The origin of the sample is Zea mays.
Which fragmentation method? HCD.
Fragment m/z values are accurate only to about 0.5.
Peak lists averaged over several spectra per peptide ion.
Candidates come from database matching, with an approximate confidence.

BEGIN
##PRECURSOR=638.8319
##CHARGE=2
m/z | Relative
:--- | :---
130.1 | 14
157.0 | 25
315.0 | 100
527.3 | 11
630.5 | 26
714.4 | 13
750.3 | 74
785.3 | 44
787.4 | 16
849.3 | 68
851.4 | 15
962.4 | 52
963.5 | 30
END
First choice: SNILVM[+15.9949]GPTGSGK
Confidence: probable
PTMs: oxidation on M6; Share of listed intensity explained: 74%; Cleavages seen: 3 of 12; Stretches of unproven order: S1-I3, M6-K13
Annotation:
b3 315.0
y8 750.3
y9 849.3
y10 962.4
y10 isotope 963.5
y1-NH3 130.1
b7-NH3 714.4
b5 527.3